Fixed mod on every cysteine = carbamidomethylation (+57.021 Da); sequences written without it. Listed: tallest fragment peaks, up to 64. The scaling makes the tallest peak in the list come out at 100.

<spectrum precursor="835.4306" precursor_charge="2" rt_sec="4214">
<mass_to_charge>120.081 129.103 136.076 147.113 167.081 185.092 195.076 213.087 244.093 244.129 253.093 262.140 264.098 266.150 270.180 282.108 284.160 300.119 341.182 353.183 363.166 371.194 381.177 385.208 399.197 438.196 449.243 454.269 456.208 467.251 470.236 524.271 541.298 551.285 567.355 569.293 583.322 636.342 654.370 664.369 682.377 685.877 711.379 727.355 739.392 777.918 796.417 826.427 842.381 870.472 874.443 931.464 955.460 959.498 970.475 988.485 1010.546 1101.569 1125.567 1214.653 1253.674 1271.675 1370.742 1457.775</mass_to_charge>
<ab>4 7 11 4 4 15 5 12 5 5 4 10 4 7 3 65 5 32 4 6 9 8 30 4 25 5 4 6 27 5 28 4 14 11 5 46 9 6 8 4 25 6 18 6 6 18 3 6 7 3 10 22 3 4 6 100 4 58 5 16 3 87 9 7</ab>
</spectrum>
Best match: DPSVGLLGGYGAIAHDK 65%; DPSVGLIGGYGAIAHDK 35%
I/L variants: identical fragment masses.
Labelled peaks (best match): 129.10 -> y1-H2O, 136.08 -> immonium Y, 147.11 -> y1, 185.09 -> a2, 195.08 -> b2-H2O, 213.09 -> b2, 244.13 -> y2-H2O, 253.09 -> int(HD), 262.14 -> y2, 266.15 -> int(PSV-H2O), 270.18 -> int(VGL), 282.11 -> b3-H2O, 284.16 -> int(PSV), 300.12 -> b3, 341.18 -> int(PSVG), 381.18 -> b4-H2O, 399.20 -> y3, 438.20 -> b5-H2O, 454.27 -> int(PSVGL), 456.21 -> b5, 470.24 -> y4, 541.30 -> a6, 551.29 -> y11++, 569.29 -> b6, 583.32 -> y5, 636.34 -> y13++, 664.37 -> b7-H2O, 682.38 -> b7, 685.88 -> y14++, 711.38 -> y7, 739.39 -> b8, 777.92 -> y16++, 796.42 -> b9, 826.43 -> p-H2O++, 874.44 -> y8, 931.46 -> y9, 970.48 -> y10-H2O, 988.49 -> y10, 1101.57 -> y11, 1214.65 -> y12, 1370.74 -> y14, 1457.78 -> y15

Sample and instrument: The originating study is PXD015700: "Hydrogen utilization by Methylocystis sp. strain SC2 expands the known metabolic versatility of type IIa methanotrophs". Organism of origin: Methylocystis hydrogenophila. The study tests whether the type IIa methanotroph Methylocystis sp. strain SC2 can use hydrogen together with methane to raise biomass and protein yield. Cultures were grown at different CH4/O2 ratios with or without added H2, and their proteomes were compared by label-free proteomics. The sample: strain: SC2; material: cells. The proteins had been digested by trypsin. Instrument = Q Exactive.